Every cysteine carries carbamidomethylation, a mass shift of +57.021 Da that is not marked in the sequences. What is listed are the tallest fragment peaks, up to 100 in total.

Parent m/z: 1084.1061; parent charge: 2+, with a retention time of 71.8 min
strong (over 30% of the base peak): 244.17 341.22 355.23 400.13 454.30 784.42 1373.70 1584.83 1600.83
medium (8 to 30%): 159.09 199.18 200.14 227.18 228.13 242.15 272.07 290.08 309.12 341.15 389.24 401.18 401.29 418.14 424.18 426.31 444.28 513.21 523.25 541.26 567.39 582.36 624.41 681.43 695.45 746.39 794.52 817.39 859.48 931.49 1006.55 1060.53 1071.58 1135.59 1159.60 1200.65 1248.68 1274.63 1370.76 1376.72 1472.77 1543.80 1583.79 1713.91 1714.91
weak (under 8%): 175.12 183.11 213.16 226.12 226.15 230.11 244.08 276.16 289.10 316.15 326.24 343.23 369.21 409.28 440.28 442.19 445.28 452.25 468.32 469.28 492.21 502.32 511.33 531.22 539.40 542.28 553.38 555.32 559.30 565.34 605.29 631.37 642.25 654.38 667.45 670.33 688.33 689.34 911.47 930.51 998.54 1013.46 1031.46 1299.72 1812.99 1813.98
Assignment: IIQVIGAVVDVEFPQDTVPK
Estimated probability: 0.99
Calculated mass: 2166.1936 Da | Precursor mass error: +1.9 ppm | Bond coverage: 16 of 19 | Source protein: ATP synthase subunit beta (atpD, Q7NA94) | Position in protein: 6-25 | Protein's organism: Photorhabdus laumondii | Order taken from the database: P14-Q15, P19-K20
Fragment ions: 199.18 (a2); 200.14 (internal-QV-CO); 213.16 (internal-VI); 226.12 (internal-PQ); 226.15 (y2-H2O); 227.18 (b2); 228.13 (internal-QV); 242.15 (internal-IQ); 244.17 (y2); 316.15 (internal-DTV); 341.15 (internal-PQD); 341.22 (internal-IQV); 343.23 (y3); 355.23 (b3); 426.31 (a4); 444.28 (y4); 445.28 (y4 13C); 454.30 (b4); 539.40 (a5); 541.26 (internal-PQDTV); 542.28 (y5-NH3); 559.30 (y5); 567.39 (b5); 624.41 (b6); 667.45 (a7); 695.45 (b7); 784.42 (y7); 794.52 (b8); 931.49 (y8); 1060.53 (y9); 1159.60 (y10); 1274.63 (y11); 1373.70 (y12); 1472.77 (y13); 1543.80 (y14); 1583.79 (y15-NH3); 1600.83 (y15); 1713.91 (y16); 1714.91 (y16 13C); 1812.99 (y17); 1813.98 (y17 13C)

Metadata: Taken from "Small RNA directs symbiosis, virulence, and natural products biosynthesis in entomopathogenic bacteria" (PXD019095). The sample was sourced from Photorhabdus laumondii. Proteins were cut into peptides with trypsin. MS/MS acquired on Q Exactive.